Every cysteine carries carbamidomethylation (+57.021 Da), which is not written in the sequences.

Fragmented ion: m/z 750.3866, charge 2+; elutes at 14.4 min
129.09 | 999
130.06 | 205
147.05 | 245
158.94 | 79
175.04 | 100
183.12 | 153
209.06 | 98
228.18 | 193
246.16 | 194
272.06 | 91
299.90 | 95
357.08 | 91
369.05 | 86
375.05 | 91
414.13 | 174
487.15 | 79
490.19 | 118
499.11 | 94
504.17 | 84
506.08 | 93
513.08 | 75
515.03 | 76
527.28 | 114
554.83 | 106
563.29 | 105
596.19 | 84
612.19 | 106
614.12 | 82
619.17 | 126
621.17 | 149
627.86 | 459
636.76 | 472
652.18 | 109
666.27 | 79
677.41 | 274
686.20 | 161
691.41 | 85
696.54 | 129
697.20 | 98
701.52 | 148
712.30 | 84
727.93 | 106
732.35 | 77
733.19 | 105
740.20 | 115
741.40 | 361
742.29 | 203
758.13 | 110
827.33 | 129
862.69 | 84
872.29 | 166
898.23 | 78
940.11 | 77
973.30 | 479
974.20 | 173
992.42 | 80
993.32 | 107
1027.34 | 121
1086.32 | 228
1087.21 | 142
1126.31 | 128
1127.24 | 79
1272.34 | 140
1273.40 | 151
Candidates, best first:
- KVWLTNHMDEVK, 99%
Modifications: none
Molecular formula: C67H106N18O19S
Calculated monoisotopic mass: 1498.7602 Da
Precursor error: -1.1 ppm
Bonds covered: 11 of 11
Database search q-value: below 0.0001
Organism: Drosophila melanogaster
Matched peaks: 129.09 (y1-H2O+), 147.05 (y1+), 158.94 (imm. W), 246.16 (y2+), 357.08 (y3-H2O+), 375.05 (y3+), 414.13 (b3+), 487.15 (y8++), 490.19 (y4+), 527.28 (b4+), 563.29 (b9++), 621.17 (y5+), 627.86 (b10++ or y10-H2O++), 636.76 (y10++), 677.41 (b11++ or y11-H2O++), 686.20 (y11++), 740.20 (y6-H2O+), 741.40 (prec-H2O++), 758.13 (y6+), 872.29 (y7+), 973.30 (y8+), 974.20 (y8+ iso1), 992.42 (b8-H2O+), 993.32 (b8-NH3+), 1086.32 (y9+), 1087.21 (y9+ iso1)

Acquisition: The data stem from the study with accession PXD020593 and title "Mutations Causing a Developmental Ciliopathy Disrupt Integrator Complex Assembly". Organisms in this study: Drosophila melanogaster and Homo sapiens. Experimental condition: strain: S2. The peptides come from proteins digested with trypsin. Spectra were acquired on Orbitrap Fusion. Fragment tolerance: 0.5 m/z.